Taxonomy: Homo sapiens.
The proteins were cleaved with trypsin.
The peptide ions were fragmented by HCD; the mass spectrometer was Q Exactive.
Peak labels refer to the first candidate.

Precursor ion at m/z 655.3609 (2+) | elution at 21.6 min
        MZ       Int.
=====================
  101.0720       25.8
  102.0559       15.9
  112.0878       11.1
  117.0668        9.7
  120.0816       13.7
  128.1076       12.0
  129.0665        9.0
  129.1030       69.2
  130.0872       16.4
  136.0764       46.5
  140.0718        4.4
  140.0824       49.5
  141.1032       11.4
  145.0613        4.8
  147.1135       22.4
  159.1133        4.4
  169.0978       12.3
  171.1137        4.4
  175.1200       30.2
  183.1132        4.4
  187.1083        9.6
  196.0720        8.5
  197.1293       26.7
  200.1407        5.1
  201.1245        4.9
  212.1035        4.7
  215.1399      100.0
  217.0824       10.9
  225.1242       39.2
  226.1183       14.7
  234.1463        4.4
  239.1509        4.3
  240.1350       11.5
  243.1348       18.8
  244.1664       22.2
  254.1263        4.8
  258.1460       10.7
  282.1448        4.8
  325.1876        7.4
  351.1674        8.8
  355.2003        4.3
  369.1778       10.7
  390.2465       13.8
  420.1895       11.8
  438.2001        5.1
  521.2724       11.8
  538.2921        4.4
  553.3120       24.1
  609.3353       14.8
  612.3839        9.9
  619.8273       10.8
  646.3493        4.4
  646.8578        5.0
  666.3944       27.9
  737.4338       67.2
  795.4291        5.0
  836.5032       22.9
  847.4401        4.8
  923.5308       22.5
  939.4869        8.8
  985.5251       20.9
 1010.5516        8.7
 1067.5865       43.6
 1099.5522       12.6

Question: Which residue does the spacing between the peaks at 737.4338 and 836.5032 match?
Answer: A gap of 99.0694 fits valine (V), residue mass 99.0684.

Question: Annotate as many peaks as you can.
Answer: 102.0559 (a1), 112.0878 (imm(R-NH3)), 117.0668 (int GS-CO), 129.1030 (y1-H2O), 130.0872 (y1-NH3), 136.0764 (imm(Y)), 145.0613 (int GS), 147.1135 (y1), 159.1133 (int SV-CO), 169.0978 (int SV-H2O), 171.1137 (int LG), 187.1083 (int SV), 215.1399 (a2), 225.1242 (b2-H2O), 240.1350 (int LGS-H2O), 243.1348 (b2), 258.1460 (int LGS), 282.1448 (b3-H2O), 369.1778 (b4-H2O), 390.2465 (y3), 553.3120 (y4), 646.3493 (parent-H2O++), 666.3944 (y5), 737.4338 (y6), 836.5032 (y7), 923.5308 (y8), 1067.5865 (y10)

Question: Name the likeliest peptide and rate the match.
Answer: ELGSSVALYSRK
How sure: 0.99
Could also be: none close

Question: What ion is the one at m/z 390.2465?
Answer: m/z: 390.2465 | Ion: y3 | Description: the last 3 residues (SRK), charge 1+